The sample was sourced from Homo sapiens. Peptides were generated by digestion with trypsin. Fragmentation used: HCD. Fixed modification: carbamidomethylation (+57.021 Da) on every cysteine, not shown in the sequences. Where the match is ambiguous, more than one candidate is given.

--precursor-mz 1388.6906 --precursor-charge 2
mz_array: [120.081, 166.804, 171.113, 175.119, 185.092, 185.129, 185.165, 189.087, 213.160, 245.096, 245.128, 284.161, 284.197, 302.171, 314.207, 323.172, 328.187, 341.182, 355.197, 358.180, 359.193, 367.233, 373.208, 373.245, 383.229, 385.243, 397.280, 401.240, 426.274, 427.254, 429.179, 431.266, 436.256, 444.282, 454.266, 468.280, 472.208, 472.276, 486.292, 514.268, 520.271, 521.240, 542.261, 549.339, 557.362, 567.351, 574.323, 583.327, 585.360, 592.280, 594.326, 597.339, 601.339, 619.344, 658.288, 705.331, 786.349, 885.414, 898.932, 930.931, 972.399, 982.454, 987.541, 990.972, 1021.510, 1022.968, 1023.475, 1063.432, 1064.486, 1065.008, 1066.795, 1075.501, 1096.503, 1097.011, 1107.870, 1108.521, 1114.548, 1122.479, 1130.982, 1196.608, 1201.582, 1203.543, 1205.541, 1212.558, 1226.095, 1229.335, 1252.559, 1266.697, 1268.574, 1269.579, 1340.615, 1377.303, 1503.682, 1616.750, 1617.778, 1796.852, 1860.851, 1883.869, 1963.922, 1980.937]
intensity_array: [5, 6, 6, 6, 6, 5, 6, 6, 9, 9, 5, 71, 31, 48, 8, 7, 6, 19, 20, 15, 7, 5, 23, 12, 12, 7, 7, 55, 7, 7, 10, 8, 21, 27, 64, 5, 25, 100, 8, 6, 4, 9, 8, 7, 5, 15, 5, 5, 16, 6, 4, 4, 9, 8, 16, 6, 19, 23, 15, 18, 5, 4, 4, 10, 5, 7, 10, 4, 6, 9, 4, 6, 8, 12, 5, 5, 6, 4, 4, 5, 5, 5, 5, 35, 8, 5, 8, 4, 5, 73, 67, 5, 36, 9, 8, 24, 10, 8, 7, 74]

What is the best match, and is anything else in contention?
STIVAIFPSPM[Oxidation]LYAGPTEVQWHCR
Chance of being right: 99%
Could also be: none

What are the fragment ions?
175.119 y1 +R; 472.208 y3 +HC; 658.288 y4 +W; 786.349 y5 +Q; 885.414 y6 +V; 1212.558 y9 +PTE; 1269.579 y10 +G; 1340.615 y11 +A; 1503.682 y12 +Y; 1616.750 y13 +L; 1860.851 y15 +PM[Oxidation]; 930.931 y15++; 1022.968 y17++ +PS; 1096.503 y18++ +F; 189.087 b2 +ST; 302.171 b3 +I; 401.240 b4 +V; 472.276 b5 +A; 585.360 b6 +I; 1252.559 y10-NH3; 1796.852 y15-CH4SO; 898.932 y15-CH4SO++; 1980.937 y17-CH4SO; 990.972 y17-CH4SO++; 284.161 b3-H2O; 383.229 b4-H2O; 454.266 b5-H2O; 567.351 b6-H2O; 373.245 a4; 444.282 a5; 557.362 a6; 171.113 internal VA; 185.092 internal PS; 185.129 internal AI; 185.165 internal IV-CO; 213.160 internal IV; 245.096 internal PM[Oxidation]; 245.128 internal FP; 284.197 internal IVA; 314.207 internal TIV; 358.180 internal PM[Oxidation]L; 385.243 internal TIVA; 397.280 internal IVAI; 429.179 internal PSPM[Oxidation]; 431.266 internal VAIF; 521.240 internal PM[Oxidation]LY; 542.261 internal PSPM[Oxidation]L; 592.280 internal PM[Oxidation]LYA; 705.331 internal PSPM[Oxidation]LY; 120.081 F immonium; 1023.475 y17++ iso1; 1097.011 y18++ iso1

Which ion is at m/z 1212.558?
Peak m/z 1212.558 -> y9: the last 9 residues (PTEVQWHCR), charge 1+.

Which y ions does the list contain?
y1, y3, y4, y5, y6, y9, y10, y11, y12, y13, y15, y17 and y18.

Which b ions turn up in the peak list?
b2, b3, b4, b5 and b6.